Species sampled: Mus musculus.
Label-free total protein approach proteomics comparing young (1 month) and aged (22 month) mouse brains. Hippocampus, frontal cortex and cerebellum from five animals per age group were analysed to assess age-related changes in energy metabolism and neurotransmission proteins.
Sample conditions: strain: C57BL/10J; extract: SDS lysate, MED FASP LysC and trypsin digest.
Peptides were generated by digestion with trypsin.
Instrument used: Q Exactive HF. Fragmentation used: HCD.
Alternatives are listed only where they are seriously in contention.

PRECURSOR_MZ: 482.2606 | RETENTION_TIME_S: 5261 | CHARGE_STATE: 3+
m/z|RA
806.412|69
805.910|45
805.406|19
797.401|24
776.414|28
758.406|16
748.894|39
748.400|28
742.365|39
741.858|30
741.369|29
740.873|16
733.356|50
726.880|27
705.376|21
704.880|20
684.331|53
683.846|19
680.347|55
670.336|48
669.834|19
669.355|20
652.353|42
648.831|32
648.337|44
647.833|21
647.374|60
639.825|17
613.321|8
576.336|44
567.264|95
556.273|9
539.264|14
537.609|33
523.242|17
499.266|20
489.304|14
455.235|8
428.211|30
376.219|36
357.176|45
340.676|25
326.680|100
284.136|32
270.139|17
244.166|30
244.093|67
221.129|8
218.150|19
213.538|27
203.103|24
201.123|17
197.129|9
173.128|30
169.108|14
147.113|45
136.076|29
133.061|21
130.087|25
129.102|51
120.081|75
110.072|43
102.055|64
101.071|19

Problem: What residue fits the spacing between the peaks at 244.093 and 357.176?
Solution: The interval measures 113.083 and matches leucine or isoleucine (L/I), residue mass 113.084.

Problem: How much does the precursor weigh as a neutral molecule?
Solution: It comes to 1443.760 Da, via (m/z − 1.00728) × 3.

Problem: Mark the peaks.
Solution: 101.07 = imm Q | 102.06 = imm E | 129.10 = y1-H2O | 130.09 = y1-NH3 | 147.11 = y1 | 201.12 = y2-NH3 | 218.15 = y2 | 244.09 = b2 | 357.18 = b3 | 376.22 = y4 | 428.21 = b4 | 489.30 = y5 | 556.27 = b5 | 576.34 = y6 | 647.37 = y7 | 669.36 = b6 | 758.41 = y8-H2O | 776.41 = y8

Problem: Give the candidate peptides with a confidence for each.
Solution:
- DQIAQLEASLSAAK (confidence 0.99)

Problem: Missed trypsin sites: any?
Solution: It has none.